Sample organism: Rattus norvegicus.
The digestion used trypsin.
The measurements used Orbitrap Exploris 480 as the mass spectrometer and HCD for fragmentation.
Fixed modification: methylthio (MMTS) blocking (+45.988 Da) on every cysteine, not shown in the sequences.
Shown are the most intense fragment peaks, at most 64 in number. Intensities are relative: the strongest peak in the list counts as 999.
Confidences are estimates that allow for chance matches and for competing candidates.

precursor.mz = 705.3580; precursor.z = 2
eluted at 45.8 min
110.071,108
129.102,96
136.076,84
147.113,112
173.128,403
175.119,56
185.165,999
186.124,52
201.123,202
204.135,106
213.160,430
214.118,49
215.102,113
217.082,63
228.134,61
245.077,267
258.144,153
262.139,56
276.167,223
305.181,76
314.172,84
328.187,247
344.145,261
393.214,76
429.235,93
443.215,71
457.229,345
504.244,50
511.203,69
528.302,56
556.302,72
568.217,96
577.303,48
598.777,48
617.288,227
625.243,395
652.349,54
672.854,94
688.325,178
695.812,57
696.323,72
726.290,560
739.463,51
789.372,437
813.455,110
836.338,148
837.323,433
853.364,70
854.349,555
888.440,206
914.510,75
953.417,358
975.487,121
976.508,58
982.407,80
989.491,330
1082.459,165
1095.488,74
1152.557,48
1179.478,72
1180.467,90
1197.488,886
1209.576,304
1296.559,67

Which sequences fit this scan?
  TVGYTVTAPEDTR	90%

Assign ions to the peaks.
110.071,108 ?
129.102,96 ?
136.076,84 Y immonium
147.113,112 ?
173.128,403 a2
175.119,56 y1
185.165,999 ?
186.124,52 ?
201.123,202 b2
204.135,106 ?
213.160,430 ?
214.118,49 ?
215.102,113 ?
217.082,63 ?
228.134,61 ?
245.077,267 ?
258.144,153 b3
262.139,56 ?
276.167,223 y2
305.181,76 ?
314.172,84 ?
328.187,247 ?
344.145,261 ?
393.214,76 ?
429.235,93 ?
443.215,71 ?
457.229,345 ?
504.244,50 b5-H2O
511.203,69 ?
528.302,56 ?
556.302,72 ?
568.217,96 ?
577.303,48 ?
598.777,48 ?
617.288,227 y5
625.243,395 ?
652.349,54 ?
672.854,94 ?
688.325,178 y6
695.812,57 ?
696.323,72 ?
726.290,560 ?
739.463,51 ?
789.372,437 y7
813.455,110 ?
836.338,148 ?
837.323,433 ?
853.364,70 ?
854.349,555 ?
888.440,206 y8
914.510,75 ?
953.417,358 ?
975.487,121 ?
976.508,58 ?
982.407,80 ?
989.491,330 y9
1082.459,165 ?
1095.488,74 ?
1152.557,48 y10
1179.478,72 ?
1180.467,90 ?
1197.488,886 ?
1209.576,304 y11
1296.559,67 ?

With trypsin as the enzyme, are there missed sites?
No, none.